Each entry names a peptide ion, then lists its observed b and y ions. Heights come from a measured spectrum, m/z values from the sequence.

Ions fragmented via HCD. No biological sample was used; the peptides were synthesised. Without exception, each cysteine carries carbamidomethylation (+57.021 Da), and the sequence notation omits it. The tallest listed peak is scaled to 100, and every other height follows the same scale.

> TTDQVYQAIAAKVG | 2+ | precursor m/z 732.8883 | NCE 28
- 175.108 (47) (y2)
- 203.103 (43) (b2)
- 303.203 (61) (y3)
- 318.130 (17) (b3)
- 374.240 (37) (y4)
- 445.277 (77) (y5)
- 446.188 (50) (b4)
- 545.257 (44) (b5)
- 558.361 (23) (y6)
- 574.327 (2) (y11++)
- 629.398 (30) (y7)
- 631.841 (1) (y12++)
- 645.838 (5) (b12++)
- 695.372 (9) (b13++)
- 708.320 (11) (b6)
- 757.457 (29) (y8)
- 836.378 (7) (b7)
- 907.416 (22) (b8)
- 920.520 (100) (y9)
- 1019.588 (31) (y10)
- 1020.500 (15) (b9)
- 1091.537 (10) (b10)
- 1147.647 (13) (y11)
- 1162.574 (13) (b11)
- 1262.674 (29) (y12)

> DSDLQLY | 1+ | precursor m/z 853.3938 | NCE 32
- 182.081 (10) (y1)
- 203.066 (10) (b2)
- 295.165 (1) (y2)
- 318.093 (100) (b3)
- 423.224 (3) (y3)
- 431.177 (35) (b4)
- 559.236 (15) (b5)
- 672.320 (8) (b6)

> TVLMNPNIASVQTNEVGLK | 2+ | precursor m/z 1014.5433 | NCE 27
- 147.113 (9) (y1)
- 201.123 (30) (b2)
- 314.207 (57) (b3)
- 317.218 (17) (y3)
- 416.287 (9) (y4)
- 445.248 (17) (b4)
- 559.291 (17) (b5)
- 659.372 (9) (y6)
- 735.402 (35) (y14++)
- 760.420 (13) (y7)
- 770.387 (4) (b7)
- 792.423 (9) (y15++)
- 883.471 (9) (b8)
- 888.479 (26) (y8)
- 914.485 (9) (y17++)
- 987.547 (17) (y9)
- 1074.579 (39) (y10)
- 1145.616 (65) (y11)
- 1258.700 (13) (y12)
- 1372.743 (13) (y13)
- 1469.796 (100) (y14)
- 1583.839 (22) (y15)
- 1714.879 (4) (y16)